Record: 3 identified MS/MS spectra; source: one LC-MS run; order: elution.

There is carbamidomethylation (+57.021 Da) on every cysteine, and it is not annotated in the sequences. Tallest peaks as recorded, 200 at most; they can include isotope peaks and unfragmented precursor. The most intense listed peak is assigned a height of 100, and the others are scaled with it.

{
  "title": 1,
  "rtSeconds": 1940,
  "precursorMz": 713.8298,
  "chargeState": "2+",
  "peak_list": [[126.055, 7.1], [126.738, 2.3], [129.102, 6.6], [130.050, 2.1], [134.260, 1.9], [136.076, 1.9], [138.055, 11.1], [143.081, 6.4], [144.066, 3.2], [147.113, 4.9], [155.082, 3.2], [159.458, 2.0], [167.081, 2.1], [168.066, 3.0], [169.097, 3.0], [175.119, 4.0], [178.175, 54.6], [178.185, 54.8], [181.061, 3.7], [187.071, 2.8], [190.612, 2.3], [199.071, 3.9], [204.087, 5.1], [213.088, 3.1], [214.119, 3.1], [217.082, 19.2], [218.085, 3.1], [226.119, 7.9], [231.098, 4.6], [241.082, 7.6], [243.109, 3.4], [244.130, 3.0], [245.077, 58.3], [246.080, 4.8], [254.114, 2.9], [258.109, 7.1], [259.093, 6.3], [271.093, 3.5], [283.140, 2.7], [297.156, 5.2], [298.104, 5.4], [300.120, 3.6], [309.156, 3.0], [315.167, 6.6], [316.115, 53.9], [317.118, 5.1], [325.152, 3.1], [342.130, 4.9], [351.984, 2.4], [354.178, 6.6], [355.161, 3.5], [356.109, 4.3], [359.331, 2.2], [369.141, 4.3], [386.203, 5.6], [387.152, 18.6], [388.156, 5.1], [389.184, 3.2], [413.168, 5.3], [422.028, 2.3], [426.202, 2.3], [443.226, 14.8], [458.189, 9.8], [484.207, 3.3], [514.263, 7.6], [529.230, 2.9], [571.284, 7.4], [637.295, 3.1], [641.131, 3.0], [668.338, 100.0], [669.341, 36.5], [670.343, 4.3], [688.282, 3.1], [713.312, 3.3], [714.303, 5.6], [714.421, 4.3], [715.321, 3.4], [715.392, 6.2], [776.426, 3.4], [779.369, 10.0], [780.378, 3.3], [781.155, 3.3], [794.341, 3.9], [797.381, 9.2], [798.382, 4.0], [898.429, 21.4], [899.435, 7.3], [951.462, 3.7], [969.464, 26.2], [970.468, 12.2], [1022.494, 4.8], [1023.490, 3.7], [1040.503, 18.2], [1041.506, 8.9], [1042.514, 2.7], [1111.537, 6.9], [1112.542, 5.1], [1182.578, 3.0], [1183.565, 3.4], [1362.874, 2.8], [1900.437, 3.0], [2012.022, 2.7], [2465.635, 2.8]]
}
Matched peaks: [(147.113, "y(1)"), (244.130, "y(2)"), (315.167, "y(3)"), (386.203, "y(4)"), (443.226, "y(5)"), (514.263, "y(6)"), (571.284, "y(7)"), (668.338, "y(8)"), (797.381, "y(9)"), (898.429, "y(10)"), (969.464, "y(11)"), (1040.503, "y(12)"), (1111.537, "y(13)"), (1182.578, "y(14)"), (245.077, "b(2)"), (316.115, "b(3)"), (387.152, "b(4)"), (458.189, "b(5)"), (529.230, "b(6)"), (129.102, "y(1)-H2O"), (226.119, "y(2)-H2O"), (297.156, "y(3)-H2O"), (426.202, "y(5)-NH3"), (779.369, "y(9)-H2O"), (951.462, "y(11)-H2O"), (1022.494, "y(12)-H2O"), (298.104, "b(3)-H2O"), (369.141, "b(4)-H2O"), (217.082, "a(2)"), (143.081, "internal AA"), (155.082, "internal PG"), (213.088, "internal TE-H2O"), (214.119, "internal AAA"), (231.098, "internal TE"), (283.140, "internal PGAG"), (354.178, "internal PGAGA"), (355.161, "internal EPGA"), (218.085, "a(2) iso1"), (246.080, "b(2) iso1"), (317.118, "b(3) iso1"), (388.156, "b(4) iso1"), (669.341, "y(8) iso1"), (670.343, "y(8) iso2"), (780.378, "y(9)-H2O iso1"), (798.382, "y(9) iso1"), (899.435, "y(10) iso1"), (970.468, "y(11) iso1"), (1023.490, "y(12)-H2O iso1"), (1041.506, "y(12) iso1"), (1042.514, "y(12) iso2"), (1112.542, "y(13) iso1")]
Suggested sequence: DEAAAATEPGAGAAD[Dehydrated]K 90%
Protein: Myristoylated alanine-rich C-kinase substrate (Marcks, P26645) | Location: 86-101

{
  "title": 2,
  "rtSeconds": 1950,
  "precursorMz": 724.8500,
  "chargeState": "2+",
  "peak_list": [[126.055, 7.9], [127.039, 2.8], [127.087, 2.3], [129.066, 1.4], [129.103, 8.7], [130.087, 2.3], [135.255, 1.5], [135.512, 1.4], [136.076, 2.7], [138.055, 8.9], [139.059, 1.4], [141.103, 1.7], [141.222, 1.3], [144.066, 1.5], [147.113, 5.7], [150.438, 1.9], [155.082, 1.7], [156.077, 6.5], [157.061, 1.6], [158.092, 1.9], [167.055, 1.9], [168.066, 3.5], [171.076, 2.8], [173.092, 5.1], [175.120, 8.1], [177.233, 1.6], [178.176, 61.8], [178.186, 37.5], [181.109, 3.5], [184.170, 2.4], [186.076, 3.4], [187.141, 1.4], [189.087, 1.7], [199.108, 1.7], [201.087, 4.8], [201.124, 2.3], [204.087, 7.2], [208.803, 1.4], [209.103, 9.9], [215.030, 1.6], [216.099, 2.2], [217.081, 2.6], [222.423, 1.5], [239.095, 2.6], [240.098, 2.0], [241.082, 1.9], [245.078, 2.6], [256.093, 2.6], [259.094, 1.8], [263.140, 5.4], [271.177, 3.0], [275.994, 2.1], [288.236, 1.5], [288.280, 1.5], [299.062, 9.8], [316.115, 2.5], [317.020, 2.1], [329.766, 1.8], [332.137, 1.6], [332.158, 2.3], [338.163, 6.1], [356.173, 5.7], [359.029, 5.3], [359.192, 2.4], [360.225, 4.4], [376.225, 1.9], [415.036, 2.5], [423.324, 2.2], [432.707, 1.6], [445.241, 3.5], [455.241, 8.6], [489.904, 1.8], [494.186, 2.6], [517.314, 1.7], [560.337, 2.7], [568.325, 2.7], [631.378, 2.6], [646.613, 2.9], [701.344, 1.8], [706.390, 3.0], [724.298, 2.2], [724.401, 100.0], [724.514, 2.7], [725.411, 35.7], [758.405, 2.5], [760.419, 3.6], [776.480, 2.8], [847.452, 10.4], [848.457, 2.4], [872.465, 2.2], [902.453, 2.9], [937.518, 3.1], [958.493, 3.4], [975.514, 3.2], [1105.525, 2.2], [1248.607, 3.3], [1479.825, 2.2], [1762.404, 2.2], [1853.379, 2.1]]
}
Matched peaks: [(147.113, "y(1)"), (360.225, "y(3)"), (560.337, "y(5)"), (631.378, "y(6)"), (760.419, "y(7)"), (847.452, "y(8)"), (975.514, "y(9)"), (1248.607, "y(12)"), (201.087, "b(2)"), (316.115, "b(3)"), (129.103, "y(1)-H2O"), (130.087, "y(1)-NH3"), (958.493, "y(9)-NH3"), (173.092, "a(2)"), (848.457, "y(8) iso1")]
Suggested sequence: AEDGTQSEATVNVK 90%
Protein: Neural cell adhesion molecule 1 (Ncam1, P13595) | Location: 100-113 | Cleavage: one end was not made by the enzyme

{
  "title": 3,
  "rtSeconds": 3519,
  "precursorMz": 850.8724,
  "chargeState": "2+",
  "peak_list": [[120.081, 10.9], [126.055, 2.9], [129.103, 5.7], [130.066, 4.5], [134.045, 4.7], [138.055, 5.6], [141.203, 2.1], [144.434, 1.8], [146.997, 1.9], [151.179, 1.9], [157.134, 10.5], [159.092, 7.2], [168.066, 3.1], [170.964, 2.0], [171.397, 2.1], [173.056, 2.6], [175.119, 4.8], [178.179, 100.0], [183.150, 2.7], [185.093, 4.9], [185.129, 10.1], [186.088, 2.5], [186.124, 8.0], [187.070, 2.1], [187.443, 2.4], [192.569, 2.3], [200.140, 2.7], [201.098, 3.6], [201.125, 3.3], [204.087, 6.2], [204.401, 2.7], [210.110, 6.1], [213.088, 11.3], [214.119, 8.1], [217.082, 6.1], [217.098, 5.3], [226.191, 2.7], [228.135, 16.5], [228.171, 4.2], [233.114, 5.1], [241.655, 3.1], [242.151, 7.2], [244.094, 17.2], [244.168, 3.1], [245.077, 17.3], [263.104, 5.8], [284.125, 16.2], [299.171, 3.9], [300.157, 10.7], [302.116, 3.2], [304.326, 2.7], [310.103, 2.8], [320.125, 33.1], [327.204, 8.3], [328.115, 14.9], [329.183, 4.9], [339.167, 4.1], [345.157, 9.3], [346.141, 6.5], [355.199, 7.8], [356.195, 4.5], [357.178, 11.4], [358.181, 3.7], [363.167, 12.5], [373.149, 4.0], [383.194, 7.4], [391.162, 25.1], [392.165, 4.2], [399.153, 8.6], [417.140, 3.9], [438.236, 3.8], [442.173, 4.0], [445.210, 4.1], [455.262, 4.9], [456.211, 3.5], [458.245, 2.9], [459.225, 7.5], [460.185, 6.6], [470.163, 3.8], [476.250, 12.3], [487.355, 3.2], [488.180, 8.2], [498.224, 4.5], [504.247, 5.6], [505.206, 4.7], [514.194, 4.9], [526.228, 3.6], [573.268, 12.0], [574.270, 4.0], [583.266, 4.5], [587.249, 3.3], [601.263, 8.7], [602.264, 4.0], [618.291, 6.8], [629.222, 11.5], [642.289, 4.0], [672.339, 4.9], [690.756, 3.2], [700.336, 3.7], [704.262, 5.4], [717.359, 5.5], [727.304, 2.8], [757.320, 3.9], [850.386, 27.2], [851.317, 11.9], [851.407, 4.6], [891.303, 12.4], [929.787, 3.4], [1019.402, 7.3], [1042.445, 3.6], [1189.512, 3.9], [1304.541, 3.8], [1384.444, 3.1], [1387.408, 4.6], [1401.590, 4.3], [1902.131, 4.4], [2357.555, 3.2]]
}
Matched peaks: [(134.045, "y(1)"), (891.303, "y(7)"), (1019.402, "y(8)"), (1189.512, "y(10)"), (1304.541, "y(11)"), (1401.590, "y(12)"), (185.129, "b(2)"), (300.157, "b(3)"), (583.266, "b(6)"), (245.077, "y(2)-H2O"), (157.134, "a(2)"), (159.092, "immonium W")]
Suggested sequence: IADPDAVKPDDWDED 90%
Protein: Calnexin (Canx, P35564) | Location: 294-308 | Cleavage: one end was not made by the enzyme

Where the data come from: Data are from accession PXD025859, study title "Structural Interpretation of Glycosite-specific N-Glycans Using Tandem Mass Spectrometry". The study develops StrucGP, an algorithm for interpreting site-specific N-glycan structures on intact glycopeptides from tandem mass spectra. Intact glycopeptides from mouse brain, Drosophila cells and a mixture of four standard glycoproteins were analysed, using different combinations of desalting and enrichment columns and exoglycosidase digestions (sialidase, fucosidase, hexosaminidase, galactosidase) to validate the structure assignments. The sample: organism: Mus musculus; material: brain; treatment: fucosidase. Digestion: trypsin. The instrument was Orbitrap Fusion Lumos, and the fragmentation method was HCD.